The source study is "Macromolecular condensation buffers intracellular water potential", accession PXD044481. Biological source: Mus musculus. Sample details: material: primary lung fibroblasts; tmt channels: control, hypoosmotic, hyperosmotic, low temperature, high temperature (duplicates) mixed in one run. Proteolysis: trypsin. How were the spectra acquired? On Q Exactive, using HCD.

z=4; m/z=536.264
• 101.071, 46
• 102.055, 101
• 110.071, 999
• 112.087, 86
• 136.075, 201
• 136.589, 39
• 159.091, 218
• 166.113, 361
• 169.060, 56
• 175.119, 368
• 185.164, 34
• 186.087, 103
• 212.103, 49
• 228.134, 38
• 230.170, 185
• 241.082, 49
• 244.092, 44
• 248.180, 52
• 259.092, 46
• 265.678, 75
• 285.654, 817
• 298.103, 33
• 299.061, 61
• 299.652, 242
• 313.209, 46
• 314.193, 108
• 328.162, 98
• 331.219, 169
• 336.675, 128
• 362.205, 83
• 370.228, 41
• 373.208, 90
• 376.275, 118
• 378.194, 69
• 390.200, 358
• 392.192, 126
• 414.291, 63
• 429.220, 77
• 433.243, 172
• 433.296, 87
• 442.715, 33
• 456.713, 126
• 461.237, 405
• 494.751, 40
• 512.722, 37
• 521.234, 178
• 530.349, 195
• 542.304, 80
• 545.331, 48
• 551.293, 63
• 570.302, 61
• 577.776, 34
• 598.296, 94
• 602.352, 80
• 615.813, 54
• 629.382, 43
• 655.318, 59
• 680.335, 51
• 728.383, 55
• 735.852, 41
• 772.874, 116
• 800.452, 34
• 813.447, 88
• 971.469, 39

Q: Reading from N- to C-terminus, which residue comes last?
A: That is arginine (R).

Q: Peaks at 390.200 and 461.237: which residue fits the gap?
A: Gap of 71.037 observed, consistent with residue mass 71.037 for alanine (A).

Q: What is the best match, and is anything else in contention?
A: {"[+229.1629]-C[+57.0215]AHGQEELNEWLDRR": "99%"}

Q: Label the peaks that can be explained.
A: y_1 175.119 | y_2 331.219 | y_2^2+ 166.113 | y_5^2+ 373.208 | y_7^2+ 494.751 | y_8^2+ 551.293 | y_9^2+ 615.813 | y_10^2+ 680.335 | y_12^2+ 772.874 | b_1 390.200 | b_2 461.237 | b_3 598.296 | b_3^2+ 299.652 | b_4 655.318 | b_4^2+ 328.162 | b_5^2+ 392.192 | b_6^2+ 456.713 | b_7^2+ 521.234 | b_8^2+ 577.776 | y_2-18 313.209 | y_2-17 314.193 | y_3-17 429.220 | y_4-17 542.304 | y_5-17 728.383 | y_7-17 971.469 | y_11-17^2+ 735.852 | b_7-17^2+ 512.722 | a_1 362.205 | a_2 433.243 | a_3 570.302 | int GQ 186.087 | int LN 228.134 | int EE-18 241.082 | int NE 244.092 | int EE 259.092 | Q immonium 101.071 | E immonium 102.055 | H immonium 110.071 | R-17 immonium 112.087 | W immonium 159.091 | tag ion 230.170

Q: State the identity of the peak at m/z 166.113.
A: The signal at m/z 166.113 is annotated y_2^2+: the last 2 residues (RR), charge 2+.

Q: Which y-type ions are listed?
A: y1, y2, y5, y7, y8, y9, y10 and y12.

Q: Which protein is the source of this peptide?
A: Zinc finger CCCH type containing 7B (Zc3h7b, F8VPP8), residues 910 to 924.

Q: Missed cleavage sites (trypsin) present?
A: The peptide has 1, after R14.